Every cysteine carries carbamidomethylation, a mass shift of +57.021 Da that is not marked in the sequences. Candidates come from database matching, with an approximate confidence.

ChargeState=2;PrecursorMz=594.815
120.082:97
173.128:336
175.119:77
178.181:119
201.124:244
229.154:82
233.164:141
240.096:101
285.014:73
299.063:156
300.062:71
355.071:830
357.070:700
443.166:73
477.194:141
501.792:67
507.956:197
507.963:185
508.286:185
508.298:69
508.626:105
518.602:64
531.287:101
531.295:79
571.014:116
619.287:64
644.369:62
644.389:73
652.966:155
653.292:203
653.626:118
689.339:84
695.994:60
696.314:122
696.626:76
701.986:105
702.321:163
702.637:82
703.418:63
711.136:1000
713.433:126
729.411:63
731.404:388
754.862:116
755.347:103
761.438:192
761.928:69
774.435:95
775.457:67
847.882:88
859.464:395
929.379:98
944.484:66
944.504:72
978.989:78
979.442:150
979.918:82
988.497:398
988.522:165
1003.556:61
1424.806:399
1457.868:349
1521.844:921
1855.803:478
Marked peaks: {"175.119": "y(1) +R", "531.287": "y(4) +NEL", "644.369": "y(5) +L", "731.404": "y(6) +S", "859.464": "y(7) +Q", "988.497": "y(8) +E", "201.124": "b(2) +SL", "173.128": "a(2)"}
Putative peptide: SLEQSLNELR 0.99
PTMs: none
Bonds covered: 6 of 9
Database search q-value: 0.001
From protein: LD25952p (Acbp7, Q9VQI6)
Position in protein: 260-269
Taxon: Drosophila melanogaster
Residues the ladder does not order: S1-L2, N7-L9

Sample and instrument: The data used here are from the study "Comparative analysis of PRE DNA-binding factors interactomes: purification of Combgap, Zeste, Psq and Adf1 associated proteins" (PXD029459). The sample material stems from Drosophila melanogaster. Experimental condition: strain: S2 cells; material: nuclear extract; extract: immunoprecipitation eluate. For digestion, trypsin was used. Spectra were acquired on Orbitrap Fusion Lumos.